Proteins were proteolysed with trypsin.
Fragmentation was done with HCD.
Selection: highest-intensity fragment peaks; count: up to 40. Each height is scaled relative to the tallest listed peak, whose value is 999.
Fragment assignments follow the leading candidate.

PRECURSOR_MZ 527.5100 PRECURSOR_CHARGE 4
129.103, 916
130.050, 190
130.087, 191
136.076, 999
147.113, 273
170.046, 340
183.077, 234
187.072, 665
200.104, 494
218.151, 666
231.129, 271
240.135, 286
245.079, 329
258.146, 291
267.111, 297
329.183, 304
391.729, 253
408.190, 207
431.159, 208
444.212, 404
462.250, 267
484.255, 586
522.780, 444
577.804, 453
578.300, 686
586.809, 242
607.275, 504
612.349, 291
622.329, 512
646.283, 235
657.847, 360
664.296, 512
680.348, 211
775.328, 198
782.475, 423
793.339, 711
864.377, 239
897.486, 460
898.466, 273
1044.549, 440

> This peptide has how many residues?
Length: 19 residues.

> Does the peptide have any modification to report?
The answer is yes: deamidation on Q17.

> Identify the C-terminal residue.
Lysine, written K.

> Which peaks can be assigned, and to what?
immonium Y 136.076, y1-H2O 129.103, b7 793.339, y10-NH3++ 578.300, y2 218.151, internal EG 187.072, y4 484.255, y11++ 622.329, b6 664.296, b5 607.275, internal AQ 200.104, y8 897.486, y10-H2O++ 577.804, y9++ 522.780, y9 1044.549, b4 444.212, y12++ 657.847, y3-H2O 329.183, internal HQ(+0.98) 267.111, b2 258.146, y5 612.349, b2-H2O 240.135, y1 147.113, y7++ 391.729, y10++ 586.809, b8 864.377, b6-H2O 646.283, b7-H2O 775.328, y1-NH3 130.087

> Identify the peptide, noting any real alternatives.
{"KEEGYGEAAQFDGLKHQ(+0.98)AK": "confident"}

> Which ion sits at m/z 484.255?
The ion y4 gives the peak at m/z 484.255; it corresponds to the last 4 residues (HQAK), charge 1+.